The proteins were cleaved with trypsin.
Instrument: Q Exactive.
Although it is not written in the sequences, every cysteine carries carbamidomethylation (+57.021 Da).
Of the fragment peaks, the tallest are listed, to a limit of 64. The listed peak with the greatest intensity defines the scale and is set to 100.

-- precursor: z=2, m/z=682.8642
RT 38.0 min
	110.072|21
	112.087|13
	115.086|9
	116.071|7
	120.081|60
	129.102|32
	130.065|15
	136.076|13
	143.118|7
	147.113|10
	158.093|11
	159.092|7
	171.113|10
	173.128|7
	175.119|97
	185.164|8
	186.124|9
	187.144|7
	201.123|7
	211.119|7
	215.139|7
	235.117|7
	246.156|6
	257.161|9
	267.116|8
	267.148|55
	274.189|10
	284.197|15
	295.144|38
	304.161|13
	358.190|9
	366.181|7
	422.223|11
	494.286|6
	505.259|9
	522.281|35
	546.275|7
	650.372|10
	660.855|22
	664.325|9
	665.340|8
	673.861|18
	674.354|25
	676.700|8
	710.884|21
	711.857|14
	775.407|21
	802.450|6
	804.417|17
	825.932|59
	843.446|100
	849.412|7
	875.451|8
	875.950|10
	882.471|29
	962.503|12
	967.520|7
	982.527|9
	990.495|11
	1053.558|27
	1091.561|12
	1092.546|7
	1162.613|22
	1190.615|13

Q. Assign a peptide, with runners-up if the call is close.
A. FFARPGQWTVR
Confidence in the match: 0.99

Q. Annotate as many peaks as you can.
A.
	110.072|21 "?"
	112.087|13 "Imm-R-NH3"
	115.086|9 "?"
	116.071|7 "?"
	120.081|60 "Imm-F"
	129.102|32 "?"
	130.065|15 "?"
	136.076|13 "?"
	143.118|7 "?"
	147.113|10 "?"
	158.093|11 "y1-NH3"
	159.092|7 "Imm-W"
	171.113|10 "?"
	173.128|7 "int. TV-CO"
	175.119|97 "y1"
	185.164|8 "?"
	186.124|9 "?"
	187.144|7 "?"
	201.123|7 "int. TV"
	211.119|7 "?"
	215.139|7 "?"
	235.117|7 "?"
	246.156|6 "?"
	257.161|9 "y2-NH3"
	267.116|8 "?"
	267.148|55 "a2"
	274.189|10 "y2"
	284.197|15 "?"
	295.144|38 "b2"
	304.161|13 "?"
	358.190|9 "?"
	366.181|7 "b3"
	422.223|11 "y7++"
	494.286|6 "a4"
	505.259|9 "b4-NH3"
	522.281|35 "b4"
	546.275|7 "b9++"
	650.372|10 "?"
	660.855|22 "?"
	664.325|9 "?"
	665.340|8 "?"
	673.861|18 "parent-H2O++"
	674.354|25 "parent-NH3++"
	676.700|8 "?"
	710.884|21 "?"
	711.857|14 "?"
	775.407|21 "?"
	802.450|6 "?"
	804.417|17 "b7"
	825.932|59 "?"
	843.446|100 "y7"
	849.412|7 "?"
	875.451|8 "?"
	875.950|10 "?"
	882.471|29 "?"
	962.503|12 "a8"
	967.520|7 "?"
	982.527|9 "y8-NH3"
	990.495|11 "b8"
	1053.558|27 "y9-NH3"
	1091.561|12 "?"
	1092.546|7 "?"
	1162.613|22 "a10"
	1190.615|13 "b10"

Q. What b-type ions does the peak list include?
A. b2, b3, b4, b7, b8, b9 and b10.